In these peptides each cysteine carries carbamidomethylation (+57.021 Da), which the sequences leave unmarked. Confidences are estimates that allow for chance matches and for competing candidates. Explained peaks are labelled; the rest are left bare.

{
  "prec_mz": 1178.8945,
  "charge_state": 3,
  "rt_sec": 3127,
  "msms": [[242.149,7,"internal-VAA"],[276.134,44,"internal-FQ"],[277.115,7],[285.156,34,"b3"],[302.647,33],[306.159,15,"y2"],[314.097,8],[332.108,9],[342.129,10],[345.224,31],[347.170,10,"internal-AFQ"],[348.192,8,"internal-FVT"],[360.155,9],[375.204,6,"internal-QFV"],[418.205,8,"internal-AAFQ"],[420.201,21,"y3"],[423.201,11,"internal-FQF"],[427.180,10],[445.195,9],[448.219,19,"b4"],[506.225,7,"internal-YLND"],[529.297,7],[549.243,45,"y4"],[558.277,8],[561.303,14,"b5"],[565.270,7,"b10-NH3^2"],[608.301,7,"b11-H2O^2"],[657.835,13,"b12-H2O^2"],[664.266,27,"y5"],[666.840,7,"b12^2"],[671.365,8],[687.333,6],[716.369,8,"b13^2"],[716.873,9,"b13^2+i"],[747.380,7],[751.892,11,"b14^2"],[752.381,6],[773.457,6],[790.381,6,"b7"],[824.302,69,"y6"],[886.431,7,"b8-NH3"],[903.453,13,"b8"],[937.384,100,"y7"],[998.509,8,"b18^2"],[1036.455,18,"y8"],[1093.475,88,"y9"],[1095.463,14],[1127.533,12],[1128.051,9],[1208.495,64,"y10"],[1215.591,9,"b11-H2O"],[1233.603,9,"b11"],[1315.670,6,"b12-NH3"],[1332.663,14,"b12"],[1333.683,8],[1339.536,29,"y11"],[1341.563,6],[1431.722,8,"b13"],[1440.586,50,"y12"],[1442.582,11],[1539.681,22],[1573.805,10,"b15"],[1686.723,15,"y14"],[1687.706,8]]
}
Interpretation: GVQYLNDIKDSVVAAFQFVTMDGVLCDENMR, probability 99%
Modified residues: only the fixed ones | Precursor error: -0.4 ppm | Intensity explained: 77% | Cleavages seen: 23 of 30 | Species: Echinococcus multilocularis

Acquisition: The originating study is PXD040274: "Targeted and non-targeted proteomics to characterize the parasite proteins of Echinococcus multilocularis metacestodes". The analysed material came from Echinococcus multilocularis. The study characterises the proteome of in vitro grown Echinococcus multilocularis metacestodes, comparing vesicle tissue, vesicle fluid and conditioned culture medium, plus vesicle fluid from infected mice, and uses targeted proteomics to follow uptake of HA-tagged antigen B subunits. Cleaved with trypsin. The spectra were recorded with HCD fragmentation.